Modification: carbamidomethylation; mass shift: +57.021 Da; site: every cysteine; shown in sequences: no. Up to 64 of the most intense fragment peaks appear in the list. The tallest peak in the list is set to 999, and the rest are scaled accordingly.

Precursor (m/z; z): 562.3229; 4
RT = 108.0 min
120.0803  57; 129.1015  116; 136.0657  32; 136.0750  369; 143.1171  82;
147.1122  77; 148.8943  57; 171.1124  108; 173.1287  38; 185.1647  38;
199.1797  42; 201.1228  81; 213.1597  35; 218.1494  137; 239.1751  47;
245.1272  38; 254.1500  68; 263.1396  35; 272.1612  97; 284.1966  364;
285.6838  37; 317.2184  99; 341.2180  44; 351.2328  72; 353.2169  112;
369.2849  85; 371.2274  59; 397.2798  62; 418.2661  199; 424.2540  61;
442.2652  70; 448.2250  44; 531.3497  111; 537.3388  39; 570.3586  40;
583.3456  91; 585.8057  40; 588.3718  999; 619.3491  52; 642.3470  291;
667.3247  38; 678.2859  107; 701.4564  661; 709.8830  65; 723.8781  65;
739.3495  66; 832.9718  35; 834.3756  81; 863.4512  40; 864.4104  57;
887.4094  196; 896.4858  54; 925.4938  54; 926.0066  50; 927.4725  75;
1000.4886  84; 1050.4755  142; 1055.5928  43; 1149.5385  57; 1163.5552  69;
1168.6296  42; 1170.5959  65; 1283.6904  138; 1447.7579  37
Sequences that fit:
1. LGLLGESEQKLDYVLGLTVAK, 0.99
Molecular formula: C102H172N24O32; Precursor mass error: +2.5 ppm; Explained intensity: 70%; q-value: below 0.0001; Protein match: Ribosomal protein RPS9 (TGRH88_062360, A0A7J6JUT1); Residues: 83-103; Precursor neutral mass: 2245.262 Da; Order not shown by the fragments: L1-G2, G5-E6, S7-Q9, K10-D12
Peak labels: 147.1122 y1 | 218.1494 y2 | 317.2184 y3 | 418.2661 y4 | 531.3497 y5 | 588.3718 y6 | 701.4564 y7 | 351.2328 y7^2 | 925.4938 y17^2 | 171.1124 b2 | 284.1966 b3 | 397.2798 b4 | 583.3456 b6 | 927.4725 b9 | 1283.6904 b12 | 642.3470 b12^2 | 723.8781 b13^2 | 129.1015 y1-H2O | 201.1228 y2-NH3 | 570.3586 y6-H2O | 285.6838 y6-H2O^2 | 143.1171 a2 | 369.2849 a4 | 185.1647 int(VL-CO) | 213.1597 int(VL) | 254.1500 int(GLT-H2O) | 263.1396 int(YV) | 272.1612 int(GLT) | 341.2180 int(GLLG) | 371.2274 int(GLTV) | 136.0750 immonium Y

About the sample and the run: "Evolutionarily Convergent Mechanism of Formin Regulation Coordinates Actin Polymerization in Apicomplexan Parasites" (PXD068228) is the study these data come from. organism=Toxoplasma gondii ME49. Sample conditions: strain: ME49; extract: in-gel tryptic digest. The proteins underwent trypsin digestion. Spectra from Orbitrap Eclipse.